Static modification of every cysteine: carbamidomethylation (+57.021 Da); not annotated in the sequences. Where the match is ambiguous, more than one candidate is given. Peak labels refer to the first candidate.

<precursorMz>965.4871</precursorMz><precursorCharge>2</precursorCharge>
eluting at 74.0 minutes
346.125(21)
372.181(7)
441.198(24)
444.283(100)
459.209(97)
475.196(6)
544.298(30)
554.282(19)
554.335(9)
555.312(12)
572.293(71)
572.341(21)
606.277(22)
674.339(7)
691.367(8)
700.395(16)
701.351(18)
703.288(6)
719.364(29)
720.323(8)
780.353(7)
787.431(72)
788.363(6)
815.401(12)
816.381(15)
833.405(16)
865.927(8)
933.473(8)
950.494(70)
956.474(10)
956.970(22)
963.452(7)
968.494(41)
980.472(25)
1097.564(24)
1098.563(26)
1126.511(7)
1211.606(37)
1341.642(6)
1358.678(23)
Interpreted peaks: internal SEE at 346.125; b4-18 at 441.198; y4 at 444.283; b4 at 459.209; a5 at 544.298; b5-18 at 554.282; y5-18 at 554.335; y5-17 at 555.312; b5 at 572.293; y5 at 572.341; a6 at 691.367; y6 at 700.395; b6-18 at 701.351; b6 at 719.364; y7 at 787.431; b7-18 at 815.401; b7-17 at 816.381; b7 at 833.405; y8-17 at 933.473; y8 at 950.494; precursor-18(2+) at 956.474; precursor-17(2+) at 956.970; b8-17 at 963.452; b8 at 980.472; y9 at 1097.564; y9+i at 1098.563; b9-17 at 1126.511; y10 at 1211.606; y11-17 at 1341.642; y11 at 1358.678
Peptide candidates: {"LSEEIFNFYSQQPSIK": "confident, 99%"}
Precursor mass error: +4.0 ppm
Bonds covered: 9 of 15
Observed mass: 1928.960 Da

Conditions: Sample: Adineta vaga. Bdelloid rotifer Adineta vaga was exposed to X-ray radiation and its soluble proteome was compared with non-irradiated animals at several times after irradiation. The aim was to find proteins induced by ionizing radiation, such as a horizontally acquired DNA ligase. Sample conditions: material: whole animal soluble protein extract. Protease used: trypsin. Spectrometer: timsTOF Pro.